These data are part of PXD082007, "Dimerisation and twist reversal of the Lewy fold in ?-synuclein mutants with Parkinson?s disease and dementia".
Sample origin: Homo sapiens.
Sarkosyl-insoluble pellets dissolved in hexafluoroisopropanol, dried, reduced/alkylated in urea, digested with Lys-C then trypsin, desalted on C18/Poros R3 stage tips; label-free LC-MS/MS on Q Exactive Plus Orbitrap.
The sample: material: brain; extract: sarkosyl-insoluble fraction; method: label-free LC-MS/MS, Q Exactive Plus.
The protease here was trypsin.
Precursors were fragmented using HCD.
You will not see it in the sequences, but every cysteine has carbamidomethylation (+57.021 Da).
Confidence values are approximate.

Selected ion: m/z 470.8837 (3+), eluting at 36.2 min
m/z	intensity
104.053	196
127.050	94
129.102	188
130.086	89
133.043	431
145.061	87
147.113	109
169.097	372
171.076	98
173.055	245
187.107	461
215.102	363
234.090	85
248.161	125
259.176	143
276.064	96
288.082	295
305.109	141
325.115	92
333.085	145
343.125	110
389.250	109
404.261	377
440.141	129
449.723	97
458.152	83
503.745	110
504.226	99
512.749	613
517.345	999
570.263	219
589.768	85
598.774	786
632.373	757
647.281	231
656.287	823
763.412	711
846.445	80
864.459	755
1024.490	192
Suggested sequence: VDGDCTMDIRTK
Reliability: almost certain, 99%
PTMs: only the fixed ones
Chemical formula: C55H95N17O22S2
Protein: Profilin-2 (PFN2, P35080)
Location: 80-91
Measured neutral mass: 1409.629 Da
Specificity: one end was not made by the enzyme
Residues whose order the peaks leave open: none
Annotation: 517.345 (y4); 656.287 (y11^2); 598.774 (y10^2); 632.373 (y5); 864.459 (y7); 763.412 (y6); 512.749 (y8^2); 187.107 (a2); 133.043 (immonium C(cam)); 404.261 (y3); 215.102 (b2); 288.082 (internal DGD); 173.055 (internal DG); 647.281 (y11-H2O^2); 570.263 (y9^2); 104.053 (immonium M); 1024.490 (y8); 129.102 (y1-H2O); 333.085 (internal GDC); 259.176 (y4^2); 248.161 (y2); 503.745 (y8-H2O^2); 147.113 (y1); 276.064 (internal DC); 130.086 (y1-NH3); 145.061 (internal DG-CO); 589.768 (y10-H2O^2); 846.445 (y7-H2O)